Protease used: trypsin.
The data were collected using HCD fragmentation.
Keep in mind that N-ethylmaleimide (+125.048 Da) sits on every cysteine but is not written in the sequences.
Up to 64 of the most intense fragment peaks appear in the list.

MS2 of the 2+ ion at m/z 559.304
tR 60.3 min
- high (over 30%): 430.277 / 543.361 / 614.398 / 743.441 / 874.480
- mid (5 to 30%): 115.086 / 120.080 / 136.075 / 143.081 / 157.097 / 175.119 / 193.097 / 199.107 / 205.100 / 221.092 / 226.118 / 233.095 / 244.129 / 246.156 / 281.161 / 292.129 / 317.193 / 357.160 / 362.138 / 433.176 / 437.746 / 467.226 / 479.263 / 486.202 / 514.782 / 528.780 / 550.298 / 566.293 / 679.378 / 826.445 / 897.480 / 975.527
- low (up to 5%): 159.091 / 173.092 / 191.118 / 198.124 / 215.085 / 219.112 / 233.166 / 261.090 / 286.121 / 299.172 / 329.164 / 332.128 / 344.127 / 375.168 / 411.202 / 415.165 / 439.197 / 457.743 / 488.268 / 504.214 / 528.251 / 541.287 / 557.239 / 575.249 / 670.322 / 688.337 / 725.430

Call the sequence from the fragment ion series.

The precursor has m/z 559.304 and charge 2+, which gives a neutral mass of 1116.593 Da.

Series: y; read from: C-terminus; start: water plus a proton (19.018):
y1 175.119: +156.101 = R
y2 246.156: +71.037 = A
y3 317.193: +71.037 = A
y4 430.277: +113.084 = L/I
y5 543.361: +113.084 = L/I
y6 614.398: +71.037 = A
y7 743.441: +129.043 = E
y8 874.480: +131.039 = M
y9 975.527: +101.047 = T
Subtracting the last y ion from MH+: 142.07 = a gap consistent with A + A

b ions, from the N-terminus, starting at a proton (1.007):
b2 143.081: +142.074 = a gap consistent with A + A
b3 244.129: +101.048 = T
b4 375.168: +131.039 = M
b5 504.214: +129.046 = E
b6 575.249: +71.035 = A
b7 688.337: +113.088 = L/I

These steps get as far as [gap 142.074]TMEALLAAR, leaving the gaps open. L = Leu or Ile.

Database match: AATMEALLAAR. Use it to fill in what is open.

The gap of 142.074 is AA, calculated 142.074.
Its calculated mass is 1116.596 Da, and the precursor gives 1116.593.

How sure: almost certain
Ion assignments:
* 175.12 = y1
* 246.16 = y2
* 317.19 = y3
* 430.28 = y4
* 543.36 = y5
* 614.40 = y6
* 743.44 = y7
* 874.48 = y8
* 437.75 = y8^2+
* 975.53 = y9
* 488.27 = y9^2+
* 143.08 = b2
* 244.13 = b3
* 375.17 = b4
* 504.21 = b5
* 575.25 = b6
* 688.34 = b7
* 725.43 = y7-H2O
* 479.26 = y9-H2O^2+
* 514.78 = y10-H2O^2+
* 226.12 = b3-H2O
* 357.16 = b4-H2O
* 486.20 = b5-H2O
* 557.24 = b6-H2O
* 670.32 = b7-H2O
* 115.09 = a2
* 550.30 = precursor-H2O^2+
* 173.09 = int AT
* 205.10 = int TM-CO
* 215.09 = int TM-H2O
* 233.10 = int TM
* 261.09 = int ME
* 332.13 = int MEA
* 344.13 = int TME-H2O
* 362.14 = int TME
* 433.18 = int ATME
Likely co-fragmented peptide: GYAFIVYER/2 at m/z 559.29, with b2 221.09, b3 292.13, b4 439.20, y3 467.23, y4 566.29, y5 679.38, y6 826.45, y7 897.48